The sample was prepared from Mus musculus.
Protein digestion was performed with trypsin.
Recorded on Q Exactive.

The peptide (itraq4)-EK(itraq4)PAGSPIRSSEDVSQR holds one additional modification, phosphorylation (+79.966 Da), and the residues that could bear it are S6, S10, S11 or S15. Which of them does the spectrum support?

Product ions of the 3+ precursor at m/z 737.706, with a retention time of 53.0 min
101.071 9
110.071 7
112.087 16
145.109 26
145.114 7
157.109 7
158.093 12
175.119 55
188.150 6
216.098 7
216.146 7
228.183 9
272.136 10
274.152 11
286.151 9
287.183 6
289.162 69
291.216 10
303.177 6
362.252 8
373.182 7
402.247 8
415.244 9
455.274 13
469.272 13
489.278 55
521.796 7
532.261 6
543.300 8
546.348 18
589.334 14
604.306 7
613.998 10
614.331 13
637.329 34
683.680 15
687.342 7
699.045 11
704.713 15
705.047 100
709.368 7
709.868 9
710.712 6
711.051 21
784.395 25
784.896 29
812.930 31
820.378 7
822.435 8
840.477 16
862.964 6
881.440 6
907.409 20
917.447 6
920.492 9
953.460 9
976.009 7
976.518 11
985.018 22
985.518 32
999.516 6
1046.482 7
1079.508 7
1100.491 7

S6 bears the modification, and the peptide is (itraq4)-EK(itraq4)PAGS(ph)PIRSSEDVSQR. On the basis of y9 2+ at 532.261, y11 2+ at 637.329 and y8 at 907.409, the site that fits is S6, not S10. Evidence: y11 2+ at 637.329, y7 at 820.378 and y8 at 907.409. Fits S6. Does not fit S11. Ion evidence (y4 at 489.278, y11 2+ at 637.329 and y8 at 907.409) fits S6, not S15.

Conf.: 0.99
Ions assigned: immonium Q at 101.071, immonium R-NH3 at 112.087, whole tag at 145.109, y1-H2O at 157.109, y1-NH3 at 158.093, y1 at 175.119, internal-SQ at 216.098, b1 at 274.152, y2-NH3 at 286.151, y2 at 303.177, y3-NH3 at 373.182, b7-H3PO4 2+ at 469.272, y4 at 489.278, y9 2+ at 532.261, b2 at 546.348, y5 at 604.306, y11 2+ at 637.329, prec-H3PO4 3+ at 705.047, y15-H3PO4 2+ at 784.395, y15-H3PO4 2+ iso1 at 784.896, b13-H3PO4 2+ at 812.930, y7 at 820.378, b6-H3PO4 at 840.477, y8 at 907.409, y16-H3PO4 2+ at 920.492, y9-NH3 at 1046.482